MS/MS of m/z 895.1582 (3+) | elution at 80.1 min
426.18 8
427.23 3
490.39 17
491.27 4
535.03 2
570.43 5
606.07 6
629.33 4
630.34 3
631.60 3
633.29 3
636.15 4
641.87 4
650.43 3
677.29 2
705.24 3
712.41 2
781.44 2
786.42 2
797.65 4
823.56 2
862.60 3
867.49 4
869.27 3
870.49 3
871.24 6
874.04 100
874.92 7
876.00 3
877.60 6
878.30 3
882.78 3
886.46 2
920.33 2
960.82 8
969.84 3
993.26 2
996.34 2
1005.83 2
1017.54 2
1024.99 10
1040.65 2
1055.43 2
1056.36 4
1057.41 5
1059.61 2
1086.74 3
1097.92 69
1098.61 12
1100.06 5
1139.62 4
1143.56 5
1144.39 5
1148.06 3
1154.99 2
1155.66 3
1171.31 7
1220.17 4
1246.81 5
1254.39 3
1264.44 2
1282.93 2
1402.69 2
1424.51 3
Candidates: {"(+229.16)-LAGASPATVAAAAAAGSGPK(+229.16)DPM(+15.99)AR": 0.90}
Elemental formula: C109[13C]8H197N31[15N]2O36S | Calculated monoisotopic mass: 2682.4529 Da | Bond coverage: 7 of 24 | Protein match: Protein flightless-1 homolog (FLII, Q13045) | Location: 402-426 | Precursor neutral mass: 2682.453 Da | Order not fixed by the main ion series: A2-S5, P6-A7, T8-A11, A14-G18, P19-D21, P22-R25
Labelled peaks:
426.18 8 ?
427.23 3 ?
490.39 17 y4
491.27 4 y4 M+1
535.03 2 ?
570.43 5 ?
606.07 6 ?
629.33 4 b5
630.34 3 ?
631.60 3 ?
633.29 3 ?
636.15 4 ?
641.87 4 ?
650.43 3 ?
677.29 2 ?
705.24 3 ?
712.41 2 ?
781.44 2 ?
786.42 2 ?
797.65 4 b7
823.56 2 ?
862.60 3 ?
867.49 4 ?
869.27 3 ?
870.49 3 ?
871.24 6 ?
874.04 100 ?
874.92 7 ?
876.00 3 ?
877.60 6 ?
878.30 3 ?
882.78 3 ?
886.46 2 ?
920.33 2 ?
960.82 8 ?
969.84 3 ?
993.26 2 ?
996.34 2 ?
1005.83 2 ?
1017.54 2 ?
1024.99 10 ?
1040.65 2 ?
1055.43 2 ?
1056.36 4 ?
1057.41 5 ?
1059.61 2 y7
1086.74 3 ?
1097.92 69 b21 2+
1098.61 12 y8-H2O or y22-NH3 2+
1100.06 5 ?
1139.62 4 b11
1143.56 5 ?
1144.39 5 ?
1148.06 3 ?
1154.99 2 ?
1155.66 3 ?
1171.31 7 y24 2+
1220.17 4 ?
1246.81 5 ?
1254.39 3 ?
1264.44 2 ?
1282.93 2 ?
1402.69 2 y12
1424.51 3 ?

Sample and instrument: The sample originates from Homo sapiens. Enzyme: trypsin. Run on Orbitrap Fusion Lumos, fragmented with CID. Expect fragment mass errors of up to 0.5 m/z.